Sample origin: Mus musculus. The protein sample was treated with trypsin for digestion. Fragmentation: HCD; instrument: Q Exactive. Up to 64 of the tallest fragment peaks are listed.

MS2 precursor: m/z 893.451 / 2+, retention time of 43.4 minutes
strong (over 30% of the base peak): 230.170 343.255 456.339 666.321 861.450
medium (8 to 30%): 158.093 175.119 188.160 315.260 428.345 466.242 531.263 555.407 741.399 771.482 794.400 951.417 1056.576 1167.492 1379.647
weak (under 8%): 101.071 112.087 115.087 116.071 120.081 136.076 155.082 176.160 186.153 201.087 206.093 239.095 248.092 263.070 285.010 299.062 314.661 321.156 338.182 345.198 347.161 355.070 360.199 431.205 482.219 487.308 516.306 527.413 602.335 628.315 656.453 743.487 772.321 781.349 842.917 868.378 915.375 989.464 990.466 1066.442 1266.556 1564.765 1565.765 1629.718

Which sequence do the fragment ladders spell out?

For the precursor at m/z 893.451 in charge state 2+, the neutral mass is 1784.887 Da.

y ladder (C-terminus first), start = water + proton (19.018):
y1 175.119: +156.101 = R
y2 338.182: +163.063 = Y
y3 466.242: +128.060 = Q
y5 666.321: +200.079 = a mass that would fit A + E
y6 781.349: +115.028 = D
y7 868.378: +87.029 = S
From the last y ion up to MH+: 917.52 = an unassigned stretch

b series from the N-terminal end, starting value H+ (1.007):
b1 343.255: +342.248 = L/I with the terminal +229.16
b2 456.339: +113.084 = L/I
b3 555.407: +99.068 = V
b4 656.453: +101.046 = T
b5 771.482: +115.029 = D

Between the cleavages of b 771.482 and y 868.378, by the precursor mass: 147.04 = M(+15.99)

Putting the steps together: (tmt)-LLVTDM(ox)SD<200.079>QYR. This is not a full sequence. L = Leu or Ile.

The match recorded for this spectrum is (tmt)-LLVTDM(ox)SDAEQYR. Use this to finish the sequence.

AE weighs 200.080, for the gap of 200.079.
Peptide mass: 1784.882 Da (calculated).

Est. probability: 99%
Labelled peaks:
* 101.071 = imm. Q
* 112.087 = imm. R-NH3
* 136.076 = imm. Y
* 158.093 = y1-NH3
* 175.119 = y1
* 201.087 = internal AE
* 230.170 = cleaved tag
* 263.070 = internal DM(ox)
* 315.260 = a1
* 321.156 = y2-NH3
* 338.182 = y2
* 343.255 = b1
* 428.345 = a2
* 456.339 = b2
* 466.242 = y3
* 527.413 = a3
* 555.407 = b3
* 656.453 = b4
* 666.321 = y5
* 743.487 = a5
* 771.482 = b5
* 781.349 = y6
* 861.450 = prec-CH4SO++
* 868.378 = y7
* 951.417 = y8-CH4SO
* 1056.576 = b8-CH4SO
* 1066.442 = y9-CH4SO
* 1167.492 = y10-CH4SO
* 1266.556 = y11-CH4SO
* 1379.647 = y12-CH4SO